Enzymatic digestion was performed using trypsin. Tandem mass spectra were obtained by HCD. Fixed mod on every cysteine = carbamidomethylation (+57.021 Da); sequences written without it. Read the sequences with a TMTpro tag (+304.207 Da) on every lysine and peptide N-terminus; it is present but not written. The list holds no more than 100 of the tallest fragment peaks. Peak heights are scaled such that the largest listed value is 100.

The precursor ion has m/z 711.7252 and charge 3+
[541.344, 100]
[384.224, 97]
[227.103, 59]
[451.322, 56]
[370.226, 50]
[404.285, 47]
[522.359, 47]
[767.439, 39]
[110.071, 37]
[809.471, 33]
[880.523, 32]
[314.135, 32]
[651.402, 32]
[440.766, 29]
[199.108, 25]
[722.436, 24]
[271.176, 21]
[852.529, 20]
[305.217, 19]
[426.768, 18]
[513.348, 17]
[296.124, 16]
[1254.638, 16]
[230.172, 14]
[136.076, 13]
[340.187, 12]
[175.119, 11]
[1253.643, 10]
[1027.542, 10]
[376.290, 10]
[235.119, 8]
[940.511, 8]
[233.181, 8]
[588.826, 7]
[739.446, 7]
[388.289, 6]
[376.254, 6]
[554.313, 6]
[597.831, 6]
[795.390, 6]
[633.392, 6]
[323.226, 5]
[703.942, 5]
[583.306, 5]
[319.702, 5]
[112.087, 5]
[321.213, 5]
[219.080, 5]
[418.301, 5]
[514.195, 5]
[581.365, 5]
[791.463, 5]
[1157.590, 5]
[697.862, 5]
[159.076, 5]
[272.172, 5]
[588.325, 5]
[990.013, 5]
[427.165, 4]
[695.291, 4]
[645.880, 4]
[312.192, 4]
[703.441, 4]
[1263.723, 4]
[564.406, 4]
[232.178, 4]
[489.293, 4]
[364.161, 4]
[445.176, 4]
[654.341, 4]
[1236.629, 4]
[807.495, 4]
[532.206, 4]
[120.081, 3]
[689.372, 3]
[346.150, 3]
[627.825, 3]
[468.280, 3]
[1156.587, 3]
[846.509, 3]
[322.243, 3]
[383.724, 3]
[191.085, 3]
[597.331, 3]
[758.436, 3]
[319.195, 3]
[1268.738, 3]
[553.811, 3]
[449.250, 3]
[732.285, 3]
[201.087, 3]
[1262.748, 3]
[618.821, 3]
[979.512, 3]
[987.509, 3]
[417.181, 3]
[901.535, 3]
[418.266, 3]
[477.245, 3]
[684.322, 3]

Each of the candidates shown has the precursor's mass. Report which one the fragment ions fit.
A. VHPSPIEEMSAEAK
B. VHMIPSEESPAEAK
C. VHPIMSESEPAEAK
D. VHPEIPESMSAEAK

Option D, VHPEIPESMSAEAK.

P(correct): 0.99
Annotated peaks: 110.071 (immonium H) | 159.076 (internal SA) | 191.085 (internal SM-CO) | 199.108 (internal PE-CO) | 201.087 (internal AE) | 219.080 (internal SM) | 227.103 (internal PE) | 235.119 (internal HP) | 271.176 (b2++) | 296.124 (internal PES-H2O) | 305.217 (whole tag) | 314.135 (internal PES) | 319.702 (b3++) | 340.187 (internal PEI) | 346.150 (internal HPE-H2O) | 364.161 (internal HPE) | 376.290 (a1) | 384.224 (b4++) | 404.285 (b1) | 440.766 (b5++) | 445.176 (internal PESM) | 451.322 (y1) | 477.245 (internal HPEI) | 489.293 (b6++) | 513.348 (a2) | 522.359 (y2) | 532.206 (internal PESMS) | 541.344 (b2) | 553.811 (b7++) | 588.325 (b8-H2O++) | 597.331 (b8++) | 633.392 (y3-H2O) | 651.402 (y3) | 722.436 (y4) | 739.446 (a4) | 767.439 (b4) | 791.463 (y5-H2O) | 809.471 (y5) | 852.529 (a5) | 880.523 (b5) | 940.511 (y6) | 1027.542 (y7) | 1156.587 (y8) | 1157.590 (y8 M+1) | 1253.643 (y9) | 1254.638 (y9 M+1)